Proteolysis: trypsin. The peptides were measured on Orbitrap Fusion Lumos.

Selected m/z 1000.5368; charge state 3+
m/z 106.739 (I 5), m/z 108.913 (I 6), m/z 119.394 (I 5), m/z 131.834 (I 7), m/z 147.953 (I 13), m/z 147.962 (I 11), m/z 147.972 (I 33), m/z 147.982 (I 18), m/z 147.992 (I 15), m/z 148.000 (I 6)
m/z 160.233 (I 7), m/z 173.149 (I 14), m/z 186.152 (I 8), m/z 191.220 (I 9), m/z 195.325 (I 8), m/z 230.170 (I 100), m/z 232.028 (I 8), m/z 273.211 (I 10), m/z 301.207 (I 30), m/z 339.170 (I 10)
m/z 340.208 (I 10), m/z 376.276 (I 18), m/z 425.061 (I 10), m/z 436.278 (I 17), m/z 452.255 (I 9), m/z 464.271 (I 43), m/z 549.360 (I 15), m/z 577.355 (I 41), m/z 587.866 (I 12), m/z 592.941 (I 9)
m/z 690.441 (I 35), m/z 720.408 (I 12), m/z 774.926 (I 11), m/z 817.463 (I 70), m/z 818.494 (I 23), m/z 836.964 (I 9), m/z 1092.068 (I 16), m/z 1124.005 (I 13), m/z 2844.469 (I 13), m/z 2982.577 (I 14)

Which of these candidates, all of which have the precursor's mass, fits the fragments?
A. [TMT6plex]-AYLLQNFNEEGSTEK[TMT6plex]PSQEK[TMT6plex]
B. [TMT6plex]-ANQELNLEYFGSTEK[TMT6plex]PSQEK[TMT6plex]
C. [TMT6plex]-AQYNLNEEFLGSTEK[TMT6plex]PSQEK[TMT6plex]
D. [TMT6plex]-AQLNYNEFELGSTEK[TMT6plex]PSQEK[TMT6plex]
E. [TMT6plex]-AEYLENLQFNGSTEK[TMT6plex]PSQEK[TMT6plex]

A, [TMT6plex]-AYLLQNFNEEGSTEK[TMT6plex]PSQEK[TMT6plex]. Tally of matched b and y ions: 10 for A, 7 for B, 7 for C, 7 for D and 7 for E.

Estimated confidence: firm, 99%
Fragment annotation:
| m/z | ion |
|---|---|
| 230.170 | cleaved tag |
| 817.463 | y5 |
| 464.271 | b2 |
| 577.355 | b3 |
| 690.441 | b4 |
| 301.207 | b1 |
| 818.494 | b5 |
| 376.276 | y1 |
| 436.278 | a2 |
| 1092.068 | b15++ |
| 549.360 | a3 |
| 720.408 | y4 |
| 587.866 | y6++ |
| 273.211 | a1 |